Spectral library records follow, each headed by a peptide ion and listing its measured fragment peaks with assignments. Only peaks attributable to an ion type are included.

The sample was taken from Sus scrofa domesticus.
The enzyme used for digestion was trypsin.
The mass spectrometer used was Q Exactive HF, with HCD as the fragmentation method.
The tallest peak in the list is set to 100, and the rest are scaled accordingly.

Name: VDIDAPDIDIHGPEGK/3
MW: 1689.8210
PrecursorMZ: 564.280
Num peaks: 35
129.102 27 y1-H2O+
141.102 8 AP-CO internal
147.113 10 y1+
159.076 19 DA-CO internal
169.097 31 AP internal
185.092 14 PD-CO internal
187.071 9 DA internal
187.108 35 a2+
201.123 77 DI-CO internal
204.134 27 y2+
213.087 52 PD internal
215.103 42 b2+
229.118 59 DI internal
284.124 12 DAP internal
312.659 7 y6++
344.145 34 DID internal
421.181 7 HGPE internal
430.229 22 y4+
441.198 35 PDID internal
469.239 9 y5-H2O+
483.259 14 y9++
487.252 69 y5+
540.770 10 y10++
554.283 9 PDIDI internal
580.293 8 y11-H2O++
580.794 9 y11-H2O++ isotope
589.296 100 y11++
624.309 57 y6+
682.329 8 y13++
691.336 17 PDIDIH internal
737.392 35 y7+
852.420 42 y8+
965.502 27 y9+
1080.532 33 y10+
1177.588 39 y11+
Match probability: 99%

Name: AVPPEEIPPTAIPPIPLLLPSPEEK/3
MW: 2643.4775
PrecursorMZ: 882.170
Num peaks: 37
183.150 24 IP-CO internal
195.114 11 PP internal
211.145 30 IP internal
227.103 8 PE internal
258.145 11 y2-H2O+
276.156 13 y2+
278.150 8 PPT-H2O internal
296.161 6 PPT internal
308.198 55 IPP internal
324.157 7 PPE internal
324.228 31 IPL internal
356.146 14 PEE internal
367.198 25 PPTA internal
437.311 10 IPLL internal
453.199 29 PPEE internal
480.282 47 PPTAI internal
502.251 43 y4+
518.337 9 PPIPL internal
540.232 6 PSPEE internal
561.827 7 y10++
562.331 9 y10++ isotope
566.283 59 PPEEI internal
589.284 7 y5+
631.421 12 PPIPLL internal
668.322 9 y6-H2O+
686.337 93 y6+
715.419 100 y13++
736.386 35 b7+
799.420 32 y7+
912.507 21 y8+
1025.599 6 y9+
1102.576 19 b11+
1122.642 78 y10+
1215.665 34 b12+
1235.724 5 y11+
1332.773 18 y12+
1429.833 44 y13+
Match probability: 99%

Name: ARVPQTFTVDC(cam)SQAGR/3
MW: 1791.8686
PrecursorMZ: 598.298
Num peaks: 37
173.129 15 TV-CO internal
175.120 10 y1+
201.124 7 TV internal
211.120 12 b2-NH3+
221.129 10 TF-CO internal
226.119 7 PQ internal
228.146 10 b2+
231.113 6 TF-H2O internal
232.140 11 y2+
249.124 6 TF internal
276.666 7 b5++
299.221 6 a3+
303.179 15 y3+
318.186 6 b6-H2O++
327.218 17 b3+
392.217 7 b7-NH3++
400.726 6 b7++
414.212 5 y4-NH3+
431.236 13 y4+
442.247 9 b8-H2O++
451.249 13 b8++
518.269 37 y5+
524.331 9 a5+
552.326 36 b5+
625.379 14 a6+
635.366 20 b6-H2O+
653.375 38 b6+
678.299 62 y6+
793.326 100 y7+
800.439 19 b7+
873.493 9 a8+
883.480 33 b8-H2O+
892.394 41 y8+
901.492 17 b8+
993.444 40 y9+
1115.582 6 b10+
1140.522 6 y10+
Match probability: 99%